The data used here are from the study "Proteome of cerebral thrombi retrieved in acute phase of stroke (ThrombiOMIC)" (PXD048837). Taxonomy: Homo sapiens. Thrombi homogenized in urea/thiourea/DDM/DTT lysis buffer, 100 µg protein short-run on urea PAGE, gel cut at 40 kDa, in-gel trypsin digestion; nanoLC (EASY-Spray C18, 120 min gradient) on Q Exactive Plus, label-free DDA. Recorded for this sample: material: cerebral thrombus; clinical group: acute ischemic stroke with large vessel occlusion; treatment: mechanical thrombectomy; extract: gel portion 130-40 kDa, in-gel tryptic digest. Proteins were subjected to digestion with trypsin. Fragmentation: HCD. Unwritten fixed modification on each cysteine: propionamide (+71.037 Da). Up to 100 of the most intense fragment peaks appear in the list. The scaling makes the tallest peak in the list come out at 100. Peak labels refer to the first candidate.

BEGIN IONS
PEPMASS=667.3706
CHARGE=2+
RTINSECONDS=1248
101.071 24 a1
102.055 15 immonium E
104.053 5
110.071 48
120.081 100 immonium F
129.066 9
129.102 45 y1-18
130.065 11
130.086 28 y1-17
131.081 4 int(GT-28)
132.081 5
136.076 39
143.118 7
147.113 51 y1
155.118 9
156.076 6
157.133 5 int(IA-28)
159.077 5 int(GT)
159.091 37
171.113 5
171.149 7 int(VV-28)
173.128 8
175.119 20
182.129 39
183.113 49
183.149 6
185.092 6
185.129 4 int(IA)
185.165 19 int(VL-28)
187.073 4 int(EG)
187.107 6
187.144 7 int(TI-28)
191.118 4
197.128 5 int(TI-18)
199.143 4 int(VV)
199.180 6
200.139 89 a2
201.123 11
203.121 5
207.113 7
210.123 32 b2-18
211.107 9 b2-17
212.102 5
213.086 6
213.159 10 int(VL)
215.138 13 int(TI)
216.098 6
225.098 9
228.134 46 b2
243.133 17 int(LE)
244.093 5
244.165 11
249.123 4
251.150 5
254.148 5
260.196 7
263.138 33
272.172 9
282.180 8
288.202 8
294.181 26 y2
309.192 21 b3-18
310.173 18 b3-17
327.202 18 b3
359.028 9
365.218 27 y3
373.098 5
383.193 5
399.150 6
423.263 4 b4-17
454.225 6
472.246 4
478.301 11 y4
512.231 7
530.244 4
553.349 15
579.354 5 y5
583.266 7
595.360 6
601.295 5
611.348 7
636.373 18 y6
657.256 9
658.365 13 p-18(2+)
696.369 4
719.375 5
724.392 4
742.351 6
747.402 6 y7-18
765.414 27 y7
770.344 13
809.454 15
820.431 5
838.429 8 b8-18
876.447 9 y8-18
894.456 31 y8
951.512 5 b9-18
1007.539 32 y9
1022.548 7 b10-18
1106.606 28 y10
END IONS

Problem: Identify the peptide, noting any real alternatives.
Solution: QVVLEEGTIAFK - secure

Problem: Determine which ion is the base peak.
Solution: At m/z 120.081 the ion is immonium F, which denotes the immonium ion of phenylalanine.

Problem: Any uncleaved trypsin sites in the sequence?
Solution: No missed sites.

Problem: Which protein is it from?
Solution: Platelet glycoprotein 4 (CD36, P16671), residues 41 to 52.

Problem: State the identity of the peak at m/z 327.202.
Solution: At m/z 327.202: b3, corresponding to the first 3 residues (QVV), charge 1+.